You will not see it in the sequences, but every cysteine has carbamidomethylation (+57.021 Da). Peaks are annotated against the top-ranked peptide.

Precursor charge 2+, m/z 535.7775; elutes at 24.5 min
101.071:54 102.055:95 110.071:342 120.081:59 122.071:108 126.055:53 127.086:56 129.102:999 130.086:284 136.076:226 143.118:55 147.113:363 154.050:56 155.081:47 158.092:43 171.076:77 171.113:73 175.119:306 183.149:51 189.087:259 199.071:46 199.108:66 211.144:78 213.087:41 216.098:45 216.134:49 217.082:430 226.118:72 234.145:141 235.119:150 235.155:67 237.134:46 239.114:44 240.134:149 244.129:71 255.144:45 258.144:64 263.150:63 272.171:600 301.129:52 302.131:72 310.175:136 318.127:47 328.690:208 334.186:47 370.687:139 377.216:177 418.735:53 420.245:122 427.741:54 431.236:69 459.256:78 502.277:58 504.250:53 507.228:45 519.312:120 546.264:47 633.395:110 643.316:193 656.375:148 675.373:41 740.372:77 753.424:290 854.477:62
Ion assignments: 147.113 = y1 +K, 234.145 = y2 +S, 420.245 = y4 +SV, 519.312 = y5 +V, 656.375 = y6 +H, 328.690 = y6²⁺, 753.424 = y7 +P, 377.216 = y7²⁺, 854.477 = y8 +T, 427.741 = y8²⁺, 217.082 = b2 +SE, 318.127 = b3 +T, 129.102 = y1-H2O, 130.086 = y1-NH3, 216.134 = y2-H2O, 418.735 = y8-H2O²⁺, 199.071 = b2-H2O, 189.087 = a2, 334.186 = internal-PHV, 102.055 = immonium E, 110.071 = immonium H
Best candidate: SETPHVSVSK
Conf.: 99%
Modified residues: none | Theoretical neutral mass: 1069.5404 Da | Mass error: +0.1 ppm | Share of listed intensity explained: 52% | Cleavages seen: 7 of 9 | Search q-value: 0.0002 | Protein match: Tudor domain-containing protein 1 (TDRD1, Q9BXT4) | Protein positions: 656-665 | Measured neutral mass: 1069.540 Da

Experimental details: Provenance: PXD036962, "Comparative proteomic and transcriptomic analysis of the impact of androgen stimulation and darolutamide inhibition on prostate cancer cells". The sample was prepared from Homo sapiens. Sample conditions: strain: VCaP; material: prostate cancer cell line. Cleaved with trypsin. The fragmentation method was HCD, and the measurements were made on Q Exactive Plus.